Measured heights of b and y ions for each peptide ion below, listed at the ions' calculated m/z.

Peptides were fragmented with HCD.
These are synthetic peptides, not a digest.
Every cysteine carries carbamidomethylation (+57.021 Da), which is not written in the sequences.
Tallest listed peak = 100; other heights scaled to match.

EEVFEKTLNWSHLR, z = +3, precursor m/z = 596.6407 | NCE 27
175.119	5	y1
213.135	3	y3²⁺
256.651	6	y4²⁺
259.092	35	b2
288.203	5	y2
349.690	10	y5²⁺
358.161	7	b3
406.712	8	y6²⁺
425.262	17	y3
463.254	3	y7²⁺
512.294	34	y4
513.778	6	y8²⁺
577.825	28	y9²⁺
642.346	37	y10²⁺
698.373	22	y5
715.881	100	y11²⁺
765.415	74	y12²⁺
807.402	2	b13²⁺
812.416	17	y6
829.936	3	y13²⁺
863.415	3	b7
925.500	4	y7
1026.548	6	y8
1090.542	3	b9

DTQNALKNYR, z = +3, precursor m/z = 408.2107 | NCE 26
175.119	4	y1
217.082	18	b2
290.664	9	y4²⁺
338.182	7	y2
347.206	9	y5²⁺
382.724	14	y6²⁺
439.746	58	y7²⁺
452.225	28	y3
503.775	100	y8²⁺
530.221	3	b5
554.299	26	y9²⁺
580.320	18	y4
693.404	7	y5
764.441	5	y6
878.484	3	y7

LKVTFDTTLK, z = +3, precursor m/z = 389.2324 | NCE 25
147.113	42	y1
181.126	2	y3²⁺
221.655	3	b4²⁺
231.650	12	y4²⁺
242.186	27	b2
260.197	44	y2
289.163	5	y5²⁺
295.189	7	b5²⁺
341.255	10	b3
352.703	21	b6²⁺
361.245	59	y3
362.697	7	y6²⁺
403.226	4	b7²⁺
442.302	28	b4
453.750	2	b8²⁺
462.292	97	y4
526.803	42	y9²⁺
577.319	100	y5
589.371	7	b5
704.398	9	b6
724.388	15	y6
805.445	1	b7
825.435	15	y7
906.493	4	b8
924.504	5	y8

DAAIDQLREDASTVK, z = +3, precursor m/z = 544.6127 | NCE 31
147.113	18	y1
187.071	61	b2
246.181	7	y2
258.108	26	b3
347.229	2	y3
371.193	1	b4
434.261	2	y4
453.238	3	y8²⁺
505.298	7	y5
509.780	4	y9²⁺
573.809	23	y10²⁺
620.325	1	y6
631.323	77	y11²⁺
687.865	70	y12²⁺
723.383	100	y13²⁺
749.368	2	y7
758.902	2	y14²⁺

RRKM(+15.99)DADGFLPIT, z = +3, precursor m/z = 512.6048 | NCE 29
120.066	13	y1
330.202	9	y3
352.187	2	b5²⁺
445.219	7	b7²⁺
473.730	2	b8²⁺
547.264	30	b9²⁺
603.806	100	b10²⁺
652.332	9	b11²⁺
708.874	12	b12²⁺

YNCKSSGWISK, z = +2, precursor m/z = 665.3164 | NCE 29
147.113	28	y1
234.145	100	y2
278.114	42	b2
347.229	23	y3
438.144	21	b3
492.206	4	b8²⁺
526.763	63	y9²⁺
533.308	4	y4
548.748	3	b9²⁺
566.239	4	b4
583.785	57	y10²⁺
590.330	12	y5
592.264	3	b10²⁺
653.271	10	b5
677.362	24	y6
764.394	90	y7
797.325	3	b7
892.489	40	y8
983.404	33	b8
1052.519	55	y9
1096.488	24	b9
1183.520	4	b10